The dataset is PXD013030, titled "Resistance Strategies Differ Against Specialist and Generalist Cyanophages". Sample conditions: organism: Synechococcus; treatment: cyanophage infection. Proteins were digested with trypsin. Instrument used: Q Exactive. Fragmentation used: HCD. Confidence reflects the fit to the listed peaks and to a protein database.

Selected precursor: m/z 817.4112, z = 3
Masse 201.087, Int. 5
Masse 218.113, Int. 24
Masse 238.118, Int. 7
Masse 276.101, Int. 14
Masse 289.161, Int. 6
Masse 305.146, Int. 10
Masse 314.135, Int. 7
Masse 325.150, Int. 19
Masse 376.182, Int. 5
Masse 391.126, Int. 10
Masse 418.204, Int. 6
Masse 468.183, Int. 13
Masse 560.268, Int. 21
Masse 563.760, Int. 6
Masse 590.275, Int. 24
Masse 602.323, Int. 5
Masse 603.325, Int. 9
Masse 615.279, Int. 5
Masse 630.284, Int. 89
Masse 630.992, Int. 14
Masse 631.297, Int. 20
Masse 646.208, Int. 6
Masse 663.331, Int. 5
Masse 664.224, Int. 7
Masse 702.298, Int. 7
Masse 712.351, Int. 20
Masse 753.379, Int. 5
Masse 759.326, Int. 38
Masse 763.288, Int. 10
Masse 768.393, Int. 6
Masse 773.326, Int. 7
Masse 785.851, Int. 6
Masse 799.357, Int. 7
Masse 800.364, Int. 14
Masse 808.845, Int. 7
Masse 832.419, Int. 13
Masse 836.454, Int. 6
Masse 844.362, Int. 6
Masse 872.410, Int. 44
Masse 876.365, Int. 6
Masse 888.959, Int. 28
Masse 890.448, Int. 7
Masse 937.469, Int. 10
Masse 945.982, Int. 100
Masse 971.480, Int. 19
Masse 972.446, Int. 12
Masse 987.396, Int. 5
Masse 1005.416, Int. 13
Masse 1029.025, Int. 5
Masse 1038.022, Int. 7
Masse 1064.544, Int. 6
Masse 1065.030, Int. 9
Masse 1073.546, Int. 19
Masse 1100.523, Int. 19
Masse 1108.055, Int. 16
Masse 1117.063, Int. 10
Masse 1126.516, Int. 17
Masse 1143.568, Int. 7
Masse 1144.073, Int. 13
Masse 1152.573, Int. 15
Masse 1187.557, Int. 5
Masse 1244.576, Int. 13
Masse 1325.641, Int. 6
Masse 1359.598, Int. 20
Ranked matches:
* GSEH[+57.0215]PHAAQKPQPLQLNPSASAQ (low, 45%)
* GSE[+57.0215]HPHAAQKPQPLQLNPSASAQ (very low, 15%)
* [+57.0215]-GSEHPHAAQKPQPLQLNPSASAQ (very low, 5%)
Precursor neutral mass: 2449.212 Da
Explained peaks for the leading candidate: 201.09 = y2-17 | 218.11 = y2 | 305.15 = y3 | 376.18 = y4 | 468.18 = b4 | 560.27 = y6 | 663.33 = b12^2 | 702.30 = b6 | 768.39 = b14^2 | 773.33 = b7 | 832.42 = b15^2 | 844.36 = b8 | 888.96 = b16^2 | 937.47 = b17-17^2 | 945.98 = b17^2 | 1029.03 = b19-18^2 | 1038.02 = b19^2 | 1064.54 = b20-18^2 | 1065.03 = b20-17^2 | 1073.55 = b20^2 | 1100.52 = b10 | 1108.06 = b21-18^2 | 1117.06 = b21^2 | 1143.57 = b22-18^2 | 1144.07 = b22-17^2 | 1152.57 = b22^2 | 1325.64 = b12